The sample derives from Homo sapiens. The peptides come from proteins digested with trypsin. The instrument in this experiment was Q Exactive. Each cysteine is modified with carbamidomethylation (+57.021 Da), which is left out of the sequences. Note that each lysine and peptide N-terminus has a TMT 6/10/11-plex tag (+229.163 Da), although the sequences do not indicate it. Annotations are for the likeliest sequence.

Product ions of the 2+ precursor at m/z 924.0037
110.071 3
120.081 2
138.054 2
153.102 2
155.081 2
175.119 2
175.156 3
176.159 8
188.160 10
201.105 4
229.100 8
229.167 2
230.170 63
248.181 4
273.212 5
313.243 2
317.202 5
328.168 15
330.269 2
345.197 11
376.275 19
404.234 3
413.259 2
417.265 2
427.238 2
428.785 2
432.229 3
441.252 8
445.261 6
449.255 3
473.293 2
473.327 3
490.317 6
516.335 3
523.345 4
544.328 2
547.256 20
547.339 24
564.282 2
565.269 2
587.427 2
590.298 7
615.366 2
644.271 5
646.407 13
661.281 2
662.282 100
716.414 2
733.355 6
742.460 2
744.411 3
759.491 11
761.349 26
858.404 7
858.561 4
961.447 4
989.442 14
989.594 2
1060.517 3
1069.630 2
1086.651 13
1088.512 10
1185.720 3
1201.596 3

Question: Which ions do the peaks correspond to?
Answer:
662.282: b(4)+
230.170: cleaved tag
761.349: b(5)+
547.339: y(3)+
547.256: b(3)+
376.275: y(1)+
328.168: internal VPM
989.442: b(7)+
646.407: y(4)+
1086.651: y(8)+
345.197: b(1)+
759.491: y(5)+
1088.512: b(8)+
229.100: internal PM
441.252: internal PMVL
858.404: b(6)+
490.317: y(2)+
733.355: a(5)+
644.271: b(4)-H2O+
317.202: a(1)+
961.447: a(7)+
858.561: y(6)+
201.105: internal PM-CO
432.229: b(2)+
1185.720: y(9)+
1201.596: b(9)+
1060.517: a(8)+
404.234: a(2)+
473.293: y(2)-NH3+
742.460: y(5)-NH3+
427.238: internal VPMV
989.594: y(7)+
1069.630: y(8)-NH3+

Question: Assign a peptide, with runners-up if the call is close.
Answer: DSDDVPMVLVGNK, 99%

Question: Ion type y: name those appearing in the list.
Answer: y1, y2, y3, y4, y5, y6, y7, y8 and y9.

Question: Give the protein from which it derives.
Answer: GTPase HRas (HRAS, P01112), residues 105 to 117; number of other genes with the same peptide: 1.

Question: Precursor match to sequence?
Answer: Expected m/z 924.0029; deviation +0.9 ppm.